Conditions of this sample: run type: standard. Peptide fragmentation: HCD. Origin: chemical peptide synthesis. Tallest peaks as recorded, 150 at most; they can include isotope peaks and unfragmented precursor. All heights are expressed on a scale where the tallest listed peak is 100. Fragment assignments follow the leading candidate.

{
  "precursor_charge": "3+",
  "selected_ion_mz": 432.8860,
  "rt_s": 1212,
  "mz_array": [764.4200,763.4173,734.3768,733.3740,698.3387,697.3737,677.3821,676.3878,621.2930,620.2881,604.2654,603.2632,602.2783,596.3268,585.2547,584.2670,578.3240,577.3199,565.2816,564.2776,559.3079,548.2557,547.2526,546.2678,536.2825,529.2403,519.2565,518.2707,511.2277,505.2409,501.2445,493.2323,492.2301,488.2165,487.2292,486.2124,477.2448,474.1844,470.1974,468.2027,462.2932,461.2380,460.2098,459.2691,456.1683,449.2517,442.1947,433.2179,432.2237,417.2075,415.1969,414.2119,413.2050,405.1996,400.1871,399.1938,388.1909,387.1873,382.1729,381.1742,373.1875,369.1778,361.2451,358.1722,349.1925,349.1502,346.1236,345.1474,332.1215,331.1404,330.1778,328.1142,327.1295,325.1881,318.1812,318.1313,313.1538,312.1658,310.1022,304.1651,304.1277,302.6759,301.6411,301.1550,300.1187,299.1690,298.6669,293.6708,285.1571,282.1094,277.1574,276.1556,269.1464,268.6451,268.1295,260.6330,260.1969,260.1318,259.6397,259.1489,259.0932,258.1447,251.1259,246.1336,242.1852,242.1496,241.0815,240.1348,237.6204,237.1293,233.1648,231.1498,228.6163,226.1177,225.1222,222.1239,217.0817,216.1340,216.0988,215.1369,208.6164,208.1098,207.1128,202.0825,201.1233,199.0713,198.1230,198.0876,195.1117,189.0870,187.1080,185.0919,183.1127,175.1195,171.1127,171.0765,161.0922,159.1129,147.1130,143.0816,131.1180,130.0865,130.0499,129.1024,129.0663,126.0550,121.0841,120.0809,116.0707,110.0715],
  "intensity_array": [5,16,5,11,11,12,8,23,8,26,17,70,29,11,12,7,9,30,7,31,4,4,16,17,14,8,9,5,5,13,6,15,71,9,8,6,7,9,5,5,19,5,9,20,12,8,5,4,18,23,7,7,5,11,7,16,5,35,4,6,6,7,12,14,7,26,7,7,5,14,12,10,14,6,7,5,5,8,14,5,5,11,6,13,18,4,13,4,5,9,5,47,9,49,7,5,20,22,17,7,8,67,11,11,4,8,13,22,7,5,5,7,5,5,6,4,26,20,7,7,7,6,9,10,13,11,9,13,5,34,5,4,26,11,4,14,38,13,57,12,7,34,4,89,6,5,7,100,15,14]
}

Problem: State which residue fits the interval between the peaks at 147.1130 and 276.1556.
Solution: The gap is 129.0426, which matches glutamate (E), residue mass 129.0426.

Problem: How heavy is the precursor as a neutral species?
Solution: 1295.636 Da, i.e. (m/z − 1.00728) × 3.

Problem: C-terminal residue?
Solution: Lysine [K].

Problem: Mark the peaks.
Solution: 120.0809 -> imm. F, 121.0841 -> imm. F 13C, 129.1024 -> y(1)-H2O, 130.0865 -> y(1)-NH3, 147.1130 -> y(1), 189.0870 -> internal-SE-CO, 198.0876 -> internal-QS-H2O, 198.1230 -> b(2)-H2O, 199.0713 -> internal-SE-H2O, 202.0825 -> internal-NS, 216.0988 -> internal-QS, 216.1340 -> b(2), 217.0817 -> internal-SE, 241.0815 -> internal-EE-H2O, 242.1496 -> internal-LQ, 258.1447 -> y(2)-H2O, 259.0932 -> internal-EE, 259.1489 -> y(2)-H2O 13C, 276.1556 -> y(2), 277.1574 -> y(2) 13C, 301.6411 -> y(5)-H2O++, 312.1658 -> b(3)-H2O, 313.1538 -> b(3)-NH3, 328.1142 -> internal-SEE-H2O, 330.1778 -> b(3), 331.1404 -> internal-NSF-H2O, 346.1236 -> internal-SEE, 349.1502 -> internal-NSF, 387.1873 -> y(3)-H2O, 388.1909 -> y(3)-H2O 13C, 400.1871 -> b(4)-NH3, 405.1996 -> y(3), 417.2075 -> b(4), 474.1844 -> internal-QSEE, 477.2448 -> internal-KNSF, 492.2301 -> y(4), 493.2323 -> y(4) 13C, 536.2825 -> a(5), 546.2678 -> b(5)-H2O, 547.2526 -> b(5)-NH3, 548.2557 -> b(5)-NH3 13C, 564.2776 -> b(5), 565.2816 -> b(5) 13C, 602.2783 -> y(5)-H2O, 603.2632 -> y(5)-NH3, 604.2654 -> y(5)-NH3 13C, 620.2881 -> y(5), 621.2930 -> y(5) 13C, 733.3740 -> y(6), 734.3768 -> y(6) 13C

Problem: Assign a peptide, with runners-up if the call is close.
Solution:
1) SKNSFLQSEEK - 99%

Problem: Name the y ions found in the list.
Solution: y1, y2, y3, y4, y5 and y6.

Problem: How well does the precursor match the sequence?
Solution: Error in ppm: +0.3 (calculated m/z 432.8859).

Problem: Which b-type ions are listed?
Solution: b2, b3, b4 and b5.